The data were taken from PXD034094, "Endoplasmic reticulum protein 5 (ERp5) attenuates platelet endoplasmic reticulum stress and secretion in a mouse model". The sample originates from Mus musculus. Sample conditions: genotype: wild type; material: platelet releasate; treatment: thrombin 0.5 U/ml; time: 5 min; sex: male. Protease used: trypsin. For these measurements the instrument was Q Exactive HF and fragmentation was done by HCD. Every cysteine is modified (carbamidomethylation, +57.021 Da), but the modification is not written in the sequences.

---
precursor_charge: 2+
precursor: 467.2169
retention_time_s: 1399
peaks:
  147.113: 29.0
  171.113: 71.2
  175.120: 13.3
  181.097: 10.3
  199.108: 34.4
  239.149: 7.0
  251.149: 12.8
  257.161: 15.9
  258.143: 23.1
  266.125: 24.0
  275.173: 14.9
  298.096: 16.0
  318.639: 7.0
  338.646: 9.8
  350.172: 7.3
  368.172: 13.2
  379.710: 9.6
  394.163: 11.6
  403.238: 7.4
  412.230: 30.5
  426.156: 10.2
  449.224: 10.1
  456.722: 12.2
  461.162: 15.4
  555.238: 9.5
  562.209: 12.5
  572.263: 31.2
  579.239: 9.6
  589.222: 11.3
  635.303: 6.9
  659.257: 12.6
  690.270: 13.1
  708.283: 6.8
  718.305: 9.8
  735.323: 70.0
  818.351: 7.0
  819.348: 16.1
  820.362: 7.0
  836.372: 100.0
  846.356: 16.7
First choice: PTYCHQK (near certain)
Modifications: only the fixed ones; Calculated mass: 932.4174 Da; Precursor error: +1.9 ppm; Share of listed intensity explained: 77%; Taxon: Mus musculus; Termini: one end was not made by the enzyme
Annotated peaks: 147.113 = y_1, 171.113 = a_2, 181.097 = b_2-18, 199.108 = b_2, 257.161 = y_2-18, 258.143 = y_2-17, 266.125 = int. HQ, 275.173 = y_2, 298.096 = int. CH, 394.163 = b_6^2, 412.230 = y_3, 426.156 = int. CHQ, 461.162 = int. YCH, 555.238 = y_4-17, 562.209 = int. TYCH, 572.263 = y_4, 589.222 = int. YCHQ, 659.257 = b_5, 718.305 = y_5-17, 735.323 = y_5, 819.348 = y_6-17, 836.372 = y_6